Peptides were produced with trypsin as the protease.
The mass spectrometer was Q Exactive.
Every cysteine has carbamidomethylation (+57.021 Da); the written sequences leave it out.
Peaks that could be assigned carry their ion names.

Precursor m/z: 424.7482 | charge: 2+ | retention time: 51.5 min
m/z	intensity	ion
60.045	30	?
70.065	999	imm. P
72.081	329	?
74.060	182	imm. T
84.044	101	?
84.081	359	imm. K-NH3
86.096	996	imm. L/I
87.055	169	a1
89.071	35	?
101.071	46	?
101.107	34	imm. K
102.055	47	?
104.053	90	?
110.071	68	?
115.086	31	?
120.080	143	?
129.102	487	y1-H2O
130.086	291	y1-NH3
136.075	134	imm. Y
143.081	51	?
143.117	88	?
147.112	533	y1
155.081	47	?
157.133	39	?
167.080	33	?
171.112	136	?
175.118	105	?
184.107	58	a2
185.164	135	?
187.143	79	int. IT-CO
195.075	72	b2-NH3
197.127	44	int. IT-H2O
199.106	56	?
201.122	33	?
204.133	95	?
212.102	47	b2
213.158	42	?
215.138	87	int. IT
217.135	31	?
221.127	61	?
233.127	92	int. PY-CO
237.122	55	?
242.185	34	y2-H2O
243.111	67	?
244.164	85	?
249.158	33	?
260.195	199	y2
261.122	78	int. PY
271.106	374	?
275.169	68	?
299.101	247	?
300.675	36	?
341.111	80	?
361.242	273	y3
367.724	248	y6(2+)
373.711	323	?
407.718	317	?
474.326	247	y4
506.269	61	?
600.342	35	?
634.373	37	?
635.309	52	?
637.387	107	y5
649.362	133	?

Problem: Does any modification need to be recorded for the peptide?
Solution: Nope.

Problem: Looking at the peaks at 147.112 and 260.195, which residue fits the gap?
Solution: The spacing comes out at 113.083. That corresponds to leucine or isoleucine (L/I), residue mass 113.084.

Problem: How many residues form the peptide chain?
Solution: Its length is 7 residues.

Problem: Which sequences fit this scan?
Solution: NPYITLK (firm, 99%)